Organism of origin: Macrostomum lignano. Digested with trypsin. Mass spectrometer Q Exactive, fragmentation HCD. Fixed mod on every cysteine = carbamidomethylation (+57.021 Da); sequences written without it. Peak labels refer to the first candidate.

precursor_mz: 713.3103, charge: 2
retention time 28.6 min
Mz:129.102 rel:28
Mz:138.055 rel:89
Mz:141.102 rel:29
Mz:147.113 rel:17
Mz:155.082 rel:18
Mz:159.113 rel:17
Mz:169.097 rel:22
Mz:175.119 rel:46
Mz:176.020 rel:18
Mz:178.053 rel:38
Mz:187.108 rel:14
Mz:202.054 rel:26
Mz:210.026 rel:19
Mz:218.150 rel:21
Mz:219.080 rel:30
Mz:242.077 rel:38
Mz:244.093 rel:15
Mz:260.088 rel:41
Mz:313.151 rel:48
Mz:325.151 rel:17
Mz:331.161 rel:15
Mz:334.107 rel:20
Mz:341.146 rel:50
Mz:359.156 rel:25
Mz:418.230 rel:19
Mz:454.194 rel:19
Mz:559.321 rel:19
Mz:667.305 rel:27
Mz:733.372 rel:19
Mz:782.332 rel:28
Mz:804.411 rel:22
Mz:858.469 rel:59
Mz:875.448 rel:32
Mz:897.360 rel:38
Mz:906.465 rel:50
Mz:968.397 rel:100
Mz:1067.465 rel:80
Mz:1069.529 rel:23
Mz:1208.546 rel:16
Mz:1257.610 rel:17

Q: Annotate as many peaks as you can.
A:
175.119  y1
242.077  b3-H2O
260.088  b3
331.161  a4
341.146  b4-H2O
359.156  b4
667.305  y5
782.332  y6
897.360  y7
968.397  y8
1067.465  y9

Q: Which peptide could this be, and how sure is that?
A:
1) GDSVVADDEEYAR [99%]

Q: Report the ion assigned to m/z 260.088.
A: m/z 260.088: b3, the first 3 residues (GDS), charge 1+.

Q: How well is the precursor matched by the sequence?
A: theoretical_mz=713.3101; error=+0.3 ppm.

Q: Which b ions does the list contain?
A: b3 and b4.

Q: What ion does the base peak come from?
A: m/z 968.397: y8, the last 8 residues (ADDEEYAR), charge 1+.